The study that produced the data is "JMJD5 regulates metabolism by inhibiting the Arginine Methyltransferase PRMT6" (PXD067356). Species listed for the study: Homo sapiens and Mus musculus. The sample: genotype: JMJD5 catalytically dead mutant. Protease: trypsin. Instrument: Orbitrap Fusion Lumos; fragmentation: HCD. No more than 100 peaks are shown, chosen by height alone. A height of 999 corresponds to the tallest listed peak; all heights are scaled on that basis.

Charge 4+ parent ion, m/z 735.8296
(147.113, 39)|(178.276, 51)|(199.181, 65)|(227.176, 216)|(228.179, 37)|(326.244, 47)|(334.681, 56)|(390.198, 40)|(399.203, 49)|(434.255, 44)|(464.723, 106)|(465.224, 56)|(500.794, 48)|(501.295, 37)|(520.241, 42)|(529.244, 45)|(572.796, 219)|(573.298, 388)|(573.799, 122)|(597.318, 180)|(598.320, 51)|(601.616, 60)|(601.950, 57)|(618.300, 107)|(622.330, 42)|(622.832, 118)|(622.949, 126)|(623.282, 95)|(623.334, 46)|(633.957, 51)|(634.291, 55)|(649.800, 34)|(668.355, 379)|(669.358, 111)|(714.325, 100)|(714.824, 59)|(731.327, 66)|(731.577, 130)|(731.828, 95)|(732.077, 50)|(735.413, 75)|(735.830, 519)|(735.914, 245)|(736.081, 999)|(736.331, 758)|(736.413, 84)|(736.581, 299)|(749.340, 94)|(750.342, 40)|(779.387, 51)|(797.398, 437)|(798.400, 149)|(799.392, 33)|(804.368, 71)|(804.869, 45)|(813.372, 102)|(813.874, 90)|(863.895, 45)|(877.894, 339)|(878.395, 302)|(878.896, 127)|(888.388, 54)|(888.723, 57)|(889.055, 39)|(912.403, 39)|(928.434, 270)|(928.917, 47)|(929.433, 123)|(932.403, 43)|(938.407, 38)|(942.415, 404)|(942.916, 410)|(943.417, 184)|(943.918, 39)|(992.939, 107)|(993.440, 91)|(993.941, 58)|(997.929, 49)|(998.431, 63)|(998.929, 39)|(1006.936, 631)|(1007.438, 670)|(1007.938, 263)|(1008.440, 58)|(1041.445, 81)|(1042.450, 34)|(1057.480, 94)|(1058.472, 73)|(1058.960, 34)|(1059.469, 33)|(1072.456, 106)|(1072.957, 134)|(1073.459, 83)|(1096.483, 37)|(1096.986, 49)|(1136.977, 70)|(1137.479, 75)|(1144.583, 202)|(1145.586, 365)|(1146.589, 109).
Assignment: RPYNSMYETREPTEEEMEAYRMK (confident)
Chemical formula: C124H190N34O43S3
Precursor mass error: +0.2 ppm
Backbone bonds with an ion: 16 of 22
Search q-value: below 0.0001
Measured neutral mass: 2939.289 Da
Stretches of unproven order: R1-S5, T9-R10, P12-T13
Fragment ions: 147.113 = y1, 334.681 = y5²⁺, 390.198 = y6-H2O²⁺, 399.203 = y6²⁺, 434.255 = y3, 464.723 = y7²⁺, 465.224 = y7²⁺ M+1, 520.241 = y8-H2O²⁺, 529.244 = y8²⁺, 597.318 = y4, 598.320 = y4 M+1, 618.300 = b5, 633.957 = y15³⁺, 634.291 = y15³⁺ M+1, 649.800 = b10²⁺, 668.355 = y5, 669.358 = y5 M+1, 714.325 = b11²⁺, 714.824 = b11²⁺ M+1, 731.327 = y17³⁺, 731.577 = prec-NH3⁴⁺, 731.828 = prec-NH3⁴⁺ M+1, 732.077 = prec-NH3⁴⁺ M+2, 735.830 = prec⁴⁺, 736.081 = prec⁴⁺ M+1, 736.331 = prec⁴⁺ M+2, 736.581 = prec⁴⁺ M+3, 749.340 = b6, 750.342 = b6 M+1, 779.387 = y6-H2O, 797.398 = y6, 798.400 = y6 M+1, 804.368 = b13-H2O²⁺, 804.869 = b13-H2O²⁺ M+1, 813.372 = b13²⁺, 813.874 = b13²⁺ M+1, 877.894 = b14²⁺, 878.395 = b14²⁺ M+1, 878.896 = b14²⁺ M+2, 888.388 = b21³⁺, 888.723 = b21³⁺ M+1, 889.055 = b21³⁺ M+2, 912.403 = b7, 928.434 = y7, 929.433 = y7 M+1, 942.415 = b15²⁺, 942.916 = b15²⁺ M+1, 943.417 = b15²⁺ M+2, 943.918 = b15²⁺ M+3, 997.929 = b16-H2O²⁺, 998.431 = b16-H2O²⁺ M+1, 998.929 = b16-H2O²⁺ M+2, 1006.936 = b16²⁺, 1007.438 = b16²⁺ M+1, 1007.938 = b16²⁺ M+2, 1008.440 = b16²⁺ M+3, 1041.445 = b8, 1042.450 = b8 M+1, 1057.480 = y8, 1072.456 = b17²⁺, 1072.957 = b17²⁺ M+1, 1073.459 = b17²⁺ M+2, 1096.483 = y17²⁺, 1096.986 = y17²⁺ M+1, 1136.977 = b18²⁺, 1137.479 = b18²⁺ M+1